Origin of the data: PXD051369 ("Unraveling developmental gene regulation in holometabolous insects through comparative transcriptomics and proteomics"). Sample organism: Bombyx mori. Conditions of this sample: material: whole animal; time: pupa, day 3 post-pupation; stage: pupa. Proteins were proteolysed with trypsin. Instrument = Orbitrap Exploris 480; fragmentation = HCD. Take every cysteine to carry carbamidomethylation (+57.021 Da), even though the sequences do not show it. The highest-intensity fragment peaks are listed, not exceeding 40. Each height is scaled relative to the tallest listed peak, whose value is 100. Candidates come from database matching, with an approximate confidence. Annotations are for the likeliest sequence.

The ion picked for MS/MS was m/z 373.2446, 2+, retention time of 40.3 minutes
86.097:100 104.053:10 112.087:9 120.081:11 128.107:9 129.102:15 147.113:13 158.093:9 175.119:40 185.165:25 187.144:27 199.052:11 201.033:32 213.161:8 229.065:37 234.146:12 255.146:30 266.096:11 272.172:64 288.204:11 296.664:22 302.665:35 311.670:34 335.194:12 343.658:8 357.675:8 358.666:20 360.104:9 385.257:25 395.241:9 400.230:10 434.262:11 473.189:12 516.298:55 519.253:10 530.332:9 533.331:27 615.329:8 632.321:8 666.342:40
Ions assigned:
- y1 +K, 147.113
- y2 +S, 234.146
- y3 +T, 335.194
- y4 +V, 434.262
- y5 +V, 533.331
- b2 +LV, 213.161
- y1-H2O, 129.102
- a2, 185.165
- imm L/I, 86.097
Candidate: LVVVTSK 98%
Mods: none; Formula: C34H64N8O10; Calculated mass: 744.4745 Da; Precursor error: +0.1 ppm; Explained intensity: 26%; Measured neutral mass: 744.475 Da